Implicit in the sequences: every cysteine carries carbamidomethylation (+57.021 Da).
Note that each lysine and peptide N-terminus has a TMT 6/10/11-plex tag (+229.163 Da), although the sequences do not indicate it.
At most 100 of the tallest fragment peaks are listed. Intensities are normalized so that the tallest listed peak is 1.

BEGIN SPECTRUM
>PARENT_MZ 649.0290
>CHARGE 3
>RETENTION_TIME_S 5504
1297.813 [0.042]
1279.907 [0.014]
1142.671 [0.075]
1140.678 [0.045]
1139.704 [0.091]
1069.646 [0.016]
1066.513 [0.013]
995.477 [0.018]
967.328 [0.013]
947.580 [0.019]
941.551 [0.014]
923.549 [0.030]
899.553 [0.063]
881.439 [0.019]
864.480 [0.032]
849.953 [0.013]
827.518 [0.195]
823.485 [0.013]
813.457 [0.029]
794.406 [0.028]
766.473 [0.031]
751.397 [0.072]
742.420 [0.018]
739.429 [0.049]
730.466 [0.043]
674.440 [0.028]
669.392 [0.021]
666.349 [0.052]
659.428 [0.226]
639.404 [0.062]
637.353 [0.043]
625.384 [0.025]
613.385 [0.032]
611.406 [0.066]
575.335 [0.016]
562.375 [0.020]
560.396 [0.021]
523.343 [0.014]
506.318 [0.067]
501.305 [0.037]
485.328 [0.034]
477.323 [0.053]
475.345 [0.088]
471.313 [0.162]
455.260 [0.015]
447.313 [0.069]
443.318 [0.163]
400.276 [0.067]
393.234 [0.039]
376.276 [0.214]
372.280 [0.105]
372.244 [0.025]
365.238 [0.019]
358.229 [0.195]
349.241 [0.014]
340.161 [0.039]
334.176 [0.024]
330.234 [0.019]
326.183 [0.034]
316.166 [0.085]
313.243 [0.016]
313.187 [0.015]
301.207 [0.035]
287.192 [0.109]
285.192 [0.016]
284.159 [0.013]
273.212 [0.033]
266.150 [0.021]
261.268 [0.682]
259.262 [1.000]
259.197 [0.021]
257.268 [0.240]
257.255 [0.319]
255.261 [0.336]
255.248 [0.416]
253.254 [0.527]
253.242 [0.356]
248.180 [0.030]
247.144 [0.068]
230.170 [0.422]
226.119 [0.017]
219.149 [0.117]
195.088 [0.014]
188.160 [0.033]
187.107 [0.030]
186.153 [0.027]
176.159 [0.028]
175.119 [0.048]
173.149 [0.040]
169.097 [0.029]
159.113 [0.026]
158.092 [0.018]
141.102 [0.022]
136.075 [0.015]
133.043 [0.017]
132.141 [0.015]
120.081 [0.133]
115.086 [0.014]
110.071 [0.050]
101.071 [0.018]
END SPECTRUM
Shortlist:
1. YLCQSNALPGHVK, highly likely
Mods: only the fixed ones; Error: -0.3 ppm; Share of listed intensity explained: 13%; Backbone bonds with an ion: 10 of 12; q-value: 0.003; Protein: E3 ubiquitin-protein ligase (MGAL_10B041534, A0A8B6GSM7); Location: 485-497; Organism: Mytilus galloprovincialis; Measured neutral mass: 1944.065 Da
Annotation:
m/z 376.276: y1
m/z 475.345: y2
m/z 766.473: y5
m/z 393.234: b1
m/z 506.318: b2
m/z 666.349: b3
m/z 794.406: b4
m/z 881.439: b5
m/z 995.477: b6
m/z 1066.513: b7
m/z 365.238: a1
m/z 101.071: immonium Q
m/z 110.071: immonium H
m/z 133.043: immonium C(cam)
m/z 136.075: immonium Y
m/z 230.170: intact tag

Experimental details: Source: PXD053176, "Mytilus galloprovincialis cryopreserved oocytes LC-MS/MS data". Taxon: Mytilus galloprovincialis. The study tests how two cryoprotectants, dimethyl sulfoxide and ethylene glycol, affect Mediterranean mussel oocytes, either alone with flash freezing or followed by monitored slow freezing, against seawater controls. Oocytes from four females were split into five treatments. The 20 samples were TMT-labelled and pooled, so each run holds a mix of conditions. Recorded for this sample: material: oocytes; multiplexed conditions: seawater control, DMSO 1.5 M, ethylene glycol 1.5 M, each cryoprotectant with flash freezing or monitored slow freezing; fraction: 6. The peptides result from digestion with trypsin. Instrument = LTQ Orbitrap Elite.